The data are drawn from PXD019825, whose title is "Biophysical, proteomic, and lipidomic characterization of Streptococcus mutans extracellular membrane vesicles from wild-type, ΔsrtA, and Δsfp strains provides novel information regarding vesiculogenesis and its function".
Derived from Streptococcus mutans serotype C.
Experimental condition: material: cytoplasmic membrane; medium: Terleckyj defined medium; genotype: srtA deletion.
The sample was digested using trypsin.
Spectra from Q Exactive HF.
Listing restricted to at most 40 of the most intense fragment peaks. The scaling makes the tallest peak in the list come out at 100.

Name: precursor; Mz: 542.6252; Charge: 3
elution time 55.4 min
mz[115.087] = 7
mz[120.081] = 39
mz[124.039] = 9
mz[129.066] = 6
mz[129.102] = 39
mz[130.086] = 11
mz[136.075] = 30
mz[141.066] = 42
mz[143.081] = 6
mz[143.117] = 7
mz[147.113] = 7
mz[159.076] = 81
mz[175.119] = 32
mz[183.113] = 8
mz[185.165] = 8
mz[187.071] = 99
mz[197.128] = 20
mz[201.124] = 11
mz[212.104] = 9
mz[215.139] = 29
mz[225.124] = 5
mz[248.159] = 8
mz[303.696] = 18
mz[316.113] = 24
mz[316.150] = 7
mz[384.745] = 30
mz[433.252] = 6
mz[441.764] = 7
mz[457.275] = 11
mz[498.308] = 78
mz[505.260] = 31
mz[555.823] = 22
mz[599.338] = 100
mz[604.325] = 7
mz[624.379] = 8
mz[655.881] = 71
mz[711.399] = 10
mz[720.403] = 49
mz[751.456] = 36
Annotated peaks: {"175.119": "y_1", "384.745": "y_6 2+", "441.764": "y_7 2+", "498.308": "y_8 2+", "555.823": "y_9 2+", "599.338": "y_10 2+", "655.881": "y_11 2+", "720.403": "y_12 2+", "187.071": "b_2", "316.113": "b_3", "751.456": "y_6-NH3", "433.252": "y_7-NH3 2+", "711.399": "y_12-H2O 2+", "159.076": "a_2", "183.113": "internal IS-H2O", "197.128": "internal PV", "201.124": "internal IS", "212.104": "internal NP", "316.150": "internal ISD"}
Peptide: GEEISDLNPVQLRR
Certainty: 99%
Other possibilities: none
Mods: none
Formula: C68H116N22O24
Theoretical neutral mass: 1624.8533 Da
Matched intensity: 68%
Bonds covered: 8 of 13
Taxon: Streptococcus mutans
Neutral mass: 1624.854 Da